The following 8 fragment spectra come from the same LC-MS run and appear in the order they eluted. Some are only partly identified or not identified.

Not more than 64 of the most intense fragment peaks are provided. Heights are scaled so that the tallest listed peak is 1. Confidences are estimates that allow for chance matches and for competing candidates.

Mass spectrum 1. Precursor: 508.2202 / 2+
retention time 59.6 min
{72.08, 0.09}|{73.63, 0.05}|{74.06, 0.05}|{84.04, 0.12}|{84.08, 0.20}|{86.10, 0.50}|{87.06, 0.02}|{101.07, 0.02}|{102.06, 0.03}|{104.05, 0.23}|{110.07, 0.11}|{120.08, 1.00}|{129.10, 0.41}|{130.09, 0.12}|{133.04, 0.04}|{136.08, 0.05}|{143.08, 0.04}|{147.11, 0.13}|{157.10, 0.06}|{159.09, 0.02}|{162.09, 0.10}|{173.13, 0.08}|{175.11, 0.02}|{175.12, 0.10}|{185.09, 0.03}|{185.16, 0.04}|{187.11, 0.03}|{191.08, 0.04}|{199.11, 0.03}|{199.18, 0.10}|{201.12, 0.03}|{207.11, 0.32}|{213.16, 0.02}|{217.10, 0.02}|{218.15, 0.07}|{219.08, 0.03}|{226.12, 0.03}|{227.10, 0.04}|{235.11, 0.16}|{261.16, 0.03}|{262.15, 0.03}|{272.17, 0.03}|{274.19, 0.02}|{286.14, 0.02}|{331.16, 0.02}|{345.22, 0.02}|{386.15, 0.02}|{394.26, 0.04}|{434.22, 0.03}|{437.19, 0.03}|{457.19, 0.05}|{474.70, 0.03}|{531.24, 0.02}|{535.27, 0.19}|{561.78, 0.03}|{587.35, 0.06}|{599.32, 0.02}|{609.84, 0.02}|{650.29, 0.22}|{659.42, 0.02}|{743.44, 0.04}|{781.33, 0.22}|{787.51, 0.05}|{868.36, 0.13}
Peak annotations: 147.11 y1 +K; 781.33 y6; 868.36 y7 +S; 235.11 b2 +FS; 129.10 y1-H2O; 130.09 y1-NH3; 187.11 y2-NH3; 217.10 b2-H2O; 207.11 a2; 84.04 immonium E-H2O; 84.08 immonium K-NH3; 102.06 immonium E; 120.08 immonium F; 133.04 immonium C(cam)
Candidates: {"FSC(cam)EKC(cam)GK": "35%"}
Measured neutral mass: 1014.426 Da

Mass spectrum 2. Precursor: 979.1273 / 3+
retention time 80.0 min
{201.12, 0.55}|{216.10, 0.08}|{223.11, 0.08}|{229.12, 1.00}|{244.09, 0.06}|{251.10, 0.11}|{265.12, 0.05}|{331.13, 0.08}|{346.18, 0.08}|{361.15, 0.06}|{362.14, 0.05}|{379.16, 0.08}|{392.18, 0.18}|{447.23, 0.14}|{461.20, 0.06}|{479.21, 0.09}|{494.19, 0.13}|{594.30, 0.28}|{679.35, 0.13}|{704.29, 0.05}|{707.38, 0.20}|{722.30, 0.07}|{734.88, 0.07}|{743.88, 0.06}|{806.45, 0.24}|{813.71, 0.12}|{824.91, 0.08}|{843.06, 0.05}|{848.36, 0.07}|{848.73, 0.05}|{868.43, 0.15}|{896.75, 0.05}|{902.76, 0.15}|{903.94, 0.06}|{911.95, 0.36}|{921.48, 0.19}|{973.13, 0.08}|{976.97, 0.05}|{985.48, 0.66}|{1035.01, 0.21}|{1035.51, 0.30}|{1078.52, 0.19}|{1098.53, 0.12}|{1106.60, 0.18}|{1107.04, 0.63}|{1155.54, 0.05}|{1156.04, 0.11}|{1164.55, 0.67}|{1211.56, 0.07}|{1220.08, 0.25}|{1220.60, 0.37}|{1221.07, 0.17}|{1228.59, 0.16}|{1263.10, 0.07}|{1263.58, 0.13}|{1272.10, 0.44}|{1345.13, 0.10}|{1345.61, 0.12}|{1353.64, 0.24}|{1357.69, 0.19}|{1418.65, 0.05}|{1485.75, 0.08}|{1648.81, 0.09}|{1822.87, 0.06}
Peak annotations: -
Candidates: no peptide assigned
Measured neutral mass: 2934.360 Da

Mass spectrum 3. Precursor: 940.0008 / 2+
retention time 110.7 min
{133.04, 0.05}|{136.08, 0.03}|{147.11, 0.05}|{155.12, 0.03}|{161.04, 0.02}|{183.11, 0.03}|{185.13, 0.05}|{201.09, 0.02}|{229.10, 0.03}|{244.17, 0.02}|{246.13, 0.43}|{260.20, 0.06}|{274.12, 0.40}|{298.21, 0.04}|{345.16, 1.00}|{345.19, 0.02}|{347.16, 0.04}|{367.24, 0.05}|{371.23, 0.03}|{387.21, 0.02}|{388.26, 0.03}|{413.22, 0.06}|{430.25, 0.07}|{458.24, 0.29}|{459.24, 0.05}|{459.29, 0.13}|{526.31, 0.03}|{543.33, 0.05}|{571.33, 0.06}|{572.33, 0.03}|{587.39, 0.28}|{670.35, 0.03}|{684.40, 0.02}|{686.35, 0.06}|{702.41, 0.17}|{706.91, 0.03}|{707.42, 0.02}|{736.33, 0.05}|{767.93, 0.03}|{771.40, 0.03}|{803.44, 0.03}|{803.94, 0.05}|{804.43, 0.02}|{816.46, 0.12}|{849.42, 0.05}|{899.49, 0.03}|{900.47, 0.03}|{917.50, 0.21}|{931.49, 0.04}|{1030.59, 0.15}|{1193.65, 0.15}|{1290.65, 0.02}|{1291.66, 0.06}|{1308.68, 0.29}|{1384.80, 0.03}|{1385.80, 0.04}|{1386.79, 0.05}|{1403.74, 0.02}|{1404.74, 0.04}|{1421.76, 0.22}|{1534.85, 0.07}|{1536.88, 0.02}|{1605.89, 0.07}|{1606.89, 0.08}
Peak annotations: 147.11 y1 +K; 459.24 b4; 572.33 b5 +L; 816.46 b7 +PF; 917.50 b8 +T; 1290.65 y11-NH3; 1403.74 y12-NH3; 899.49 b8-H2O; 900.47 b8-NH3; 133.04 a1; 931.49 p-NH3²⁺; 136.08 immonium Y; 1404.74 y12-NH3 M+1
Candidates: {"C(cam)VAKLPFTDNPRYVAK": "35%"}
Measured neutral mass: 1877.987 Da

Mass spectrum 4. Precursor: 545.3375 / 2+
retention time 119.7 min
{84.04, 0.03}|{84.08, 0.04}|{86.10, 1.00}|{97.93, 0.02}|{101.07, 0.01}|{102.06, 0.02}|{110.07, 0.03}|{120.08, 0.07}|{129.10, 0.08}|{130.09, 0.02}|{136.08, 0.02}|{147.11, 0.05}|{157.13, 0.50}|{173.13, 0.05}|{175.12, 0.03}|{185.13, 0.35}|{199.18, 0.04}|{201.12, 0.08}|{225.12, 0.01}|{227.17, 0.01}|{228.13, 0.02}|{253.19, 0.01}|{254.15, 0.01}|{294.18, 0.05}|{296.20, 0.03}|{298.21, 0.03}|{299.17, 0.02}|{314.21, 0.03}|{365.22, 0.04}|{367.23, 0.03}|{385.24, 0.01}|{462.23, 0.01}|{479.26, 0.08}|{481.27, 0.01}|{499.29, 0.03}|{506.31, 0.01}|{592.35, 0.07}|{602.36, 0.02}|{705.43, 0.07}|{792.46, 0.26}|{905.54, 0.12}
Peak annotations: -
Candidates: not identified
Measured neutral mass: 1088.660 Da

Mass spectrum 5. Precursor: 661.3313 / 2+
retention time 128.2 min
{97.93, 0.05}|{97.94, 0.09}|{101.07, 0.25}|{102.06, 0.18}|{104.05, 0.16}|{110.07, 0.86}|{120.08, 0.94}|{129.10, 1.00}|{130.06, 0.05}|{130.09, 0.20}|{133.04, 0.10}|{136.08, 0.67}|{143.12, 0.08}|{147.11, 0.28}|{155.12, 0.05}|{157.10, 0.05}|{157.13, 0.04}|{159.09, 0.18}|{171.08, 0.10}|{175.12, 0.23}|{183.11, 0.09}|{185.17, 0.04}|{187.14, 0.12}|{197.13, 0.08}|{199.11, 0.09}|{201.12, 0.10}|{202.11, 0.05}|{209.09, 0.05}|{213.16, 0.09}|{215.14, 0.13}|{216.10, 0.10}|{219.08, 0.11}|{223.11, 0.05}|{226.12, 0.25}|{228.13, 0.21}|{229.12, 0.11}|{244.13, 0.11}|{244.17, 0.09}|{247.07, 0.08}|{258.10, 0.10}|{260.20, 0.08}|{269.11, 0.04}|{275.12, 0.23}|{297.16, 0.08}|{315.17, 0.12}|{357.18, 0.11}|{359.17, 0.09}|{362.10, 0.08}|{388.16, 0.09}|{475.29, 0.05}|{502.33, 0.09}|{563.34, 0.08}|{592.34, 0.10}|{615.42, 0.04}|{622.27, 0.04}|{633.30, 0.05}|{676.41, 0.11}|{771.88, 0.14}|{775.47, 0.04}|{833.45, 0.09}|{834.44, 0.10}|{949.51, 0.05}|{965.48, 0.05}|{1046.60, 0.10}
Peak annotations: 175.12 y1 +R; 563.34 y5; 676.41 y6 +L; 775.47 y7 +V; 247.07 b2 +DM; 362.10 b3 +D; 219.08 a2; 104.05 immonium M; 120.08 immonium F
Candidates: {"DMDANVLAGFLR": "75%"}
Measured neutral mass: 1320.648 Da

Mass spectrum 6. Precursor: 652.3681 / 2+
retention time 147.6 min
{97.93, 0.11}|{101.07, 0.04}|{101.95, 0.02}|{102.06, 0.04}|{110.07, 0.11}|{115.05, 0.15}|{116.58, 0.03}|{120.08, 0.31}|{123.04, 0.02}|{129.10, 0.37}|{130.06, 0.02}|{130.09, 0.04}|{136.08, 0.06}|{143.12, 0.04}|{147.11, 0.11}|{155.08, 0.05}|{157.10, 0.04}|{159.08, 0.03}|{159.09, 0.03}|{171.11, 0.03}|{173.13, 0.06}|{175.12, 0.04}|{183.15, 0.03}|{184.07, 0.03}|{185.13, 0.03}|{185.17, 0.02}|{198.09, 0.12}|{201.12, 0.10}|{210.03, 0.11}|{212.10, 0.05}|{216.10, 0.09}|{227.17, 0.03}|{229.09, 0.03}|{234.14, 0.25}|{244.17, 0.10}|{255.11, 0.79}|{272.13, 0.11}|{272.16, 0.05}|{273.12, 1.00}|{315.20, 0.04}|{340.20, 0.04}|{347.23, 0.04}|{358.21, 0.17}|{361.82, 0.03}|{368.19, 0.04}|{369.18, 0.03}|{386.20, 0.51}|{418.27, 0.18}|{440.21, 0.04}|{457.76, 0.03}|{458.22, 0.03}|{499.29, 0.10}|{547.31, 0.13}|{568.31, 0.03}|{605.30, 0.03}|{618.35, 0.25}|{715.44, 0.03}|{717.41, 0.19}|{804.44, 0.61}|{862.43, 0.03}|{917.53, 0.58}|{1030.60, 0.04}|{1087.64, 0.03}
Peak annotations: -
Candidates: unidentified
Measured neutral mass: 1302.722 Da

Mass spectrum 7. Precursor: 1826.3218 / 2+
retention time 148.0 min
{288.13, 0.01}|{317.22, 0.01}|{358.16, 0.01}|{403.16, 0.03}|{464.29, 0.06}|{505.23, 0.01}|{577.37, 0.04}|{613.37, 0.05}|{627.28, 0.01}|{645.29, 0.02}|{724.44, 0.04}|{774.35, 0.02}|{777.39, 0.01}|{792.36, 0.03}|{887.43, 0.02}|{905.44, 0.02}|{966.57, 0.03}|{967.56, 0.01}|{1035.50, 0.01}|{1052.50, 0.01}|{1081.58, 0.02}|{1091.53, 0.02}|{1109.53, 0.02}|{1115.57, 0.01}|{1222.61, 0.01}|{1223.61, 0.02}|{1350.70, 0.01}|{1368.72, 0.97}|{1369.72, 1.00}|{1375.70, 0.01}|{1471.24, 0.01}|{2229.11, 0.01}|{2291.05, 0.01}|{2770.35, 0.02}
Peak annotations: -
Candidates: unidentified
Measured neutral mass: 3650.629 Da

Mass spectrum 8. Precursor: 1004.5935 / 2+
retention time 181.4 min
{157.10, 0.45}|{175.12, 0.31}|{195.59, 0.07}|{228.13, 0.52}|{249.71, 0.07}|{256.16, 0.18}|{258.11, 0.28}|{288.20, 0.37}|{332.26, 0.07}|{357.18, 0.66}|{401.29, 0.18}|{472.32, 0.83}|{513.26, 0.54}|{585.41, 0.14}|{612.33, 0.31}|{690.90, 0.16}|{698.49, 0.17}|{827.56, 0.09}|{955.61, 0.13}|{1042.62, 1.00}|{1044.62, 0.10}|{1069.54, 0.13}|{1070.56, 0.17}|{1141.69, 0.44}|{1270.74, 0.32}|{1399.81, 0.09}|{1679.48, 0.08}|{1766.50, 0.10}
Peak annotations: -
Candidates: no peptide assigned
Measured neutral mass: 2007.172 Da

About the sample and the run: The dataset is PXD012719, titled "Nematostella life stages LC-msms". The sample material stems from Nematostella vectensis. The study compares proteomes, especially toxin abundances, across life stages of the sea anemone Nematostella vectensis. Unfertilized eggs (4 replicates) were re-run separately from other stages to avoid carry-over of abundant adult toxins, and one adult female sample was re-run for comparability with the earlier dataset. The protease used was trypsin. Run on Q Exactive, fragmented with HCD.